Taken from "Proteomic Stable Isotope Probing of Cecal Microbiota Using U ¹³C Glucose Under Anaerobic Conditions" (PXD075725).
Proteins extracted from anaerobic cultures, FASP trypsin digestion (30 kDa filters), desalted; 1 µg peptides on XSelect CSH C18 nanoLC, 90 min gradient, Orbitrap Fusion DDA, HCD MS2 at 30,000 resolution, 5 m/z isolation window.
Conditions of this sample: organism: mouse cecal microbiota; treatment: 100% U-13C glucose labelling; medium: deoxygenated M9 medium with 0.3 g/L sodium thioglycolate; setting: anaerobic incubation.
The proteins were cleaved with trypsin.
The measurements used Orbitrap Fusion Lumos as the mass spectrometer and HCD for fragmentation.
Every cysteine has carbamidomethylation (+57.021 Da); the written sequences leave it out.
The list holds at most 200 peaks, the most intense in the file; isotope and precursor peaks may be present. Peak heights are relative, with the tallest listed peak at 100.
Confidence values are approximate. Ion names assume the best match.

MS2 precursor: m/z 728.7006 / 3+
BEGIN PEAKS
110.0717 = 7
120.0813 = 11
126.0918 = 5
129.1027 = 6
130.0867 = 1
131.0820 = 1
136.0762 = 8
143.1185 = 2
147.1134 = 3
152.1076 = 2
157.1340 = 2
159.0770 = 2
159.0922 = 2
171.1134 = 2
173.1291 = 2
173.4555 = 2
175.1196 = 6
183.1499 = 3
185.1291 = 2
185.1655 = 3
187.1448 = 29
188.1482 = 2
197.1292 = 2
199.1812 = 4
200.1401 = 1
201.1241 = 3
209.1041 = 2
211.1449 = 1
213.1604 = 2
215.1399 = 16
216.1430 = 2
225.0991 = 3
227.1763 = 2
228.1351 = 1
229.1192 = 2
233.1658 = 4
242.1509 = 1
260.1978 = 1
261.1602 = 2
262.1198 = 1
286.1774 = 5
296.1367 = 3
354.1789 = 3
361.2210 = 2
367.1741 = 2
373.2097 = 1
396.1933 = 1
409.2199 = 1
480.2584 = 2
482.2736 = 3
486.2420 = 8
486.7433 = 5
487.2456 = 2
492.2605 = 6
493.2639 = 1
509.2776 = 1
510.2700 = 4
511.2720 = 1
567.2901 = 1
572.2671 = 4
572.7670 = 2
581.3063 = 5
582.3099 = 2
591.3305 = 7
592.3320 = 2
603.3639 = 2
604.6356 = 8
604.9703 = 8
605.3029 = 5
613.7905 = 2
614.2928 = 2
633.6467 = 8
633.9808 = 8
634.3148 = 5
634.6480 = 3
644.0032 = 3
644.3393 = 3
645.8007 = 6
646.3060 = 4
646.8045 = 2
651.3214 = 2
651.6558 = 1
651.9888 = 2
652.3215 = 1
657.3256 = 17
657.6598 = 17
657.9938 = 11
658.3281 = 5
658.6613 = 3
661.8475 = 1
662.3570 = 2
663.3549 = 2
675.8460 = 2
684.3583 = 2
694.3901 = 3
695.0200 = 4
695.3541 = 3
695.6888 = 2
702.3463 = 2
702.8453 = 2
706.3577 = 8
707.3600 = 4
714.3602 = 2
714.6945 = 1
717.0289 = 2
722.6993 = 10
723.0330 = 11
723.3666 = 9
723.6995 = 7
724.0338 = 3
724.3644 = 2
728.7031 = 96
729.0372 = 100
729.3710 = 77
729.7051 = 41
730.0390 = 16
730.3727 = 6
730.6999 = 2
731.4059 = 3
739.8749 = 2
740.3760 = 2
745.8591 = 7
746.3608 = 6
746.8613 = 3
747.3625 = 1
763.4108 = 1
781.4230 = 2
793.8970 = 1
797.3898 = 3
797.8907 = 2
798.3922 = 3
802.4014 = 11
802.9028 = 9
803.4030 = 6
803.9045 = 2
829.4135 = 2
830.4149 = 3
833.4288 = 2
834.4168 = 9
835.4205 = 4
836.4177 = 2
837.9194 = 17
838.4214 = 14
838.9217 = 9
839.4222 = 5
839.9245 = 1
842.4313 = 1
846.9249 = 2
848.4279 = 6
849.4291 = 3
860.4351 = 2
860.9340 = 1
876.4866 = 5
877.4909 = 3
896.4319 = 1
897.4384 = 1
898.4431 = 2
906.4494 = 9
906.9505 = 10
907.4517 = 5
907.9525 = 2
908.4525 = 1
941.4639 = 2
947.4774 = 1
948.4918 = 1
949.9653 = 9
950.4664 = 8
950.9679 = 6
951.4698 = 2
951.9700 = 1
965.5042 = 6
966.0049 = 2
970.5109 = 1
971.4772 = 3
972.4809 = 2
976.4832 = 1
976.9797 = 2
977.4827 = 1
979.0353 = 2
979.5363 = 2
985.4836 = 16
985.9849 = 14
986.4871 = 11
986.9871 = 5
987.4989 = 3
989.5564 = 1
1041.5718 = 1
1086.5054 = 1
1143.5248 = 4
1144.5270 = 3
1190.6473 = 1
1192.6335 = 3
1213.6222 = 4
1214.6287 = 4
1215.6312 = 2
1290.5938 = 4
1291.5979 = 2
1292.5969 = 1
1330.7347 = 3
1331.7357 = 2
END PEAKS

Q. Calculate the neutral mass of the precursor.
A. Result 2183.080 Da; calc: (m/z − 1.00728) × 3.

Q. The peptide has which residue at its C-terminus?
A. Arginine (R).

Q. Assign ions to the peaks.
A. 110.0717 [Imm-H] | 120.0813 [Imm-F] | 131.0820 [internal AS-CO] | 157.1340 [internal LA-CO] | 159.0770 [internal AS] | 173.1291 [internal LS-CO] | 175.1196 [y1] | 185.1291 [internal LA] | 187.1448 [a2] | 188.1482 [a2 13C] | 197.1292 [b2-H2O] | 201.1241 [internal LS] | 209.1041 [internal HA] | 215.1399 [b2] | 216.1430 [b2 13C] | 225.0991 [internal SH] | 233.1658 [internal IF-CO] | 261.1602 [internal IF] | 286.1774 [b3] | 296.1367 [internal ASH] | 361.2210 [y3] | 367.1741 [internal ASHA] | 373.2097 [b4] | 409.2199 [internal LASH] | 482.2736 [a5] | 486.2420 [y8++] | 486.7433 [y8++ 13C] | 487.2456 [y8++ 13C2] | 492.2605 [y4] | 493.2639 [y4 13C] | 510.2700 [b5] | 511.2720 [b5 13C] | 572.2671 [y10++] | 572.7670 [y10++ 13C] | 581.3063 [b6] | 582.3099 [b6 13C] | 591.3305 [y5] | 592.3320 [y5 13C] | 633.6467 [y17+++] | 633.9808 [y17+++ 13C] | 634.3148 [y17+++ 13C2] | 634.6480 [y17+++ 13C3] | 645.8007 [y11++] | 646.3060 [y11++ 13C] | 646.8045 [y11++ 13C2] | 657.3256 [y18+++] | 657.6598 [y18+++ 13C] | 657.9938 [y18+++ 13C2] | 658.3281 [y18+++ 13C3] | 675.8460 [b13++] | 694.3901 [b7] | 695.0200 [y19+++] | 695.3541 [y19+++ 13C] | 695.6888 [y19+++ 13C2] | 702.3463 [y12++] | 702.8453 [y12++ 13C] | 706.3577 [y6] | 707.3600 [y6 13C] | 722.6993 [precursor-H2O+++] | 723.0330 [precursor-H2O+++ 13C] | 723.3666 [precursor-H2O+++ 13C2] | 723.6995 [precursor-H2O+++ 13C3] | 728.7031 [precursor+++] | 729.0372 [precursor+++ 13C] | 729.3710 [precursor+++ 13C2] | 729.7051 [precursor+++ 13C3] | 739.8749 [b14++] | 740.3760 [b14++ 13C] | 745.8591 [y13++] | 746.3608 [y13++ 13C] | 746.8613 [y13++ 13C2] | 747.3625 [y13++ 13C3] | 763.4108 [b8-H2O] | 781.4230 [b8] | 797.3898 [b15++] | 797.8907 [b15++ 13C] | 798.3922 [b15++ 13C2] | 802.4014 [y14++] | 802.9028 [y14++ 13C] | 803.4030 [y14++ 13C2] | 803.9045 [y14++ 13C3] | 829.4135 [y15-NH3++] | 834.4168 [y7] | 835.4205 [y7 13C] | 836.4177 [y7 13C2] | 837.9194 [y15++] | 838.4214 [y15++ 13C] | 838.9217 [y15++ 13C2] | 839.4222 [y15++ 13C3] | 846.9249 [b16++] | 897.4384 [y16-H2O++] | 906.4494 [y16++] | 906.9505 [y16++ 13C] | 907.4517 [y16++ 13C2] | 907.9525 [y16++ 13C3] | 949.9653 [y17++] | 950.4664 [y17++ 13C] | 950.9679 [y17++ 13C2] | 951.4698 [y17++ 13C3] | 971.4772 [y8] | 972.4809 [y8 13C] | 976.4832 [y18-H2O++] | 976.9797 [y18-NH3++] | 977.4827 [y18-NH3++ 13C] | 985.4836 [y18++] | 985.9849 [y18++ 13C] | 986.4871 [y18++ 13C2] | 986.9871 [y18++ 13C3] | 1041.5718 [b10] | 1086.5054 [y9] | 1143.5248 [y10] | 1144.5270 [y10 13C] | 1213.6222 [b12] | 1214.6287 [b12 13C] | 1215.6312 [b12 13C2] | 1290.5938 [y11] | 1291.5979 [y11 13C] | 1292.5969 [y11 13C2]

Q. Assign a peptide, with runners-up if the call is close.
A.
1. TLASHALSIFGDHQDVMSVR (prob. 0.99)